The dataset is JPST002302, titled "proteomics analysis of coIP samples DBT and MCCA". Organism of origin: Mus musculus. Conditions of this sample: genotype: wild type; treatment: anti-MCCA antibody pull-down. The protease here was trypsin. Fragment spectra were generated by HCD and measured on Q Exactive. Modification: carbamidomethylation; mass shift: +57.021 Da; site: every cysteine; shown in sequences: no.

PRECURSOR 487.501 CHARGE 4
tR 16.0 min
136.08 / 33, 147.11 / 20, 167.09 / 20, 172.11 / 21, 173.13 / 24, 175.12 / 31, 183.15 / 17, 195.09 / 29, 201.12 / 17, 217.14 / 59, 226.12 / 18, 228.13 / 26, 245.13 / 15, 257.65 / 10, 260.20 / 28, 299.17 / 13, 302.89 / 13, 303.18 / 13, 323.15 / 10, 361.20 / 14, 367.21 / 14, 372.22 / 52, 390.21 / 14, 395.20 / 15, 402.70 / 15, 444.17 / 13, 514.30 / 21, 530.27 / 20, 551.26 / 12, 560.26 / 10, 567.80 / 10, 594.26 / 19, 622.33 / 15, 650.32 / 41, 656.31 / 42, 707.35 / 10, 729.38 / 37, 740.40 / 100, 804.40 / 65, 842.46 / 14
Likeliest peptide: VN(deam)IHGGAVSLGHPIGM(ox)SGAR (prob. 0.80)
Observed mass: 1945.975 Da
Ion assignments:
175.12,y1
303.18,y3
390.21,y4
594.26,y6
707.35,y7
804.40,y8
402.70,y8++
650.32,b7
530.27,y6-CH4SO
740.40,y8-CH4SO
622.33,a7
228.13,int. GAV
323.15,int. HGGA
395.20,int. SLGH